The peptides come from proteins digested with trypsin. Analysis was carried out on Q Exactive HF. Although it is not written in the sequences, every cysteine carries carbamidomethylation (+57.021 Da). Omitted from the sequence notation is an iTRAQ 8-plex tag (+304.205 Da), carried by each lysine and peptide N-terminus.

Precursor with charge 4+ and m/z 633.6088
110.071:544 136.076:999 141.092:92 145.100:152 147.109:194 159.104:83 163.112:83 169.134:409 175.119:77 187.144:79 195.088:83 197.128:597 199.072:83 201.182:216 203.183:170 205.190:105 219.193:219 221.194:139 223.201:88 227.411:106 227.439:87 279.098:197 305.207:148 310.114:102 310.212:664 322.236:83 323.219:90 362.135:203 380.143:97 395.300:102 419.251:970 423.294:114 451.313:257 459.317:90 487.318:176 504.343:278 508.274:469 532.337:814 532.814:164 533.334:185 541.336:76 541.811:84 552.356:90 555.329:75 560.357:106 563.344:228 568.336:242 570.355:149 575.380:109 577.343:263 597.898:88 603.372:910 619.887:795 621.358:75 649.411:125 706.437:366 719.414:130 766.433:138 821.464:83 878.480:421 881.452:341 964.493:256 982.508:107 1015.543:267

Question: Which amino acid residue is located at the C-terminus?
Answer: K, that is, lysine.

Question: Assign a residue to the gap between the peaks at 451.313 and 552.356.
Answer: Measured gap 101.043 versus residue mass 101.048: a match to threonine (T).

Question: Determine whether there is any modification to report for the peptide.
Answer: No, none.

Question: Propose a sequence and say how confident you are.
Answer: NLAYDTLPVLIHGNGPTK
Confidence: 90%
Alternatives: none

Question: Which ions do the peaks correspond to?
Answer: 451.313: y1 | 552.356: y2 | 649.411: y3 | 706.437: y4 | 419.251: b1 | 532.337: b2 | 603.372: b3 | 766.433: b4 | 881.452: b5 | 982.508: b6 | 964.493: b6-H2O | 504.343: a2 | 575.380: a3 | 197.128: internal PV | 380.143: internal YDT | 423.294: internal LPVL | 110.071: Imm-H | 136.076: Imm-Y

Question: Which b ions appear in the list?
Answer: b1, b2, b3, b4, b5 and b6.

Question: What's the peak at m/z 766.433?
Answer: The annotation at m/z 766.433 is b4, which stands for the first 4 residues (NLAY), charge 1+.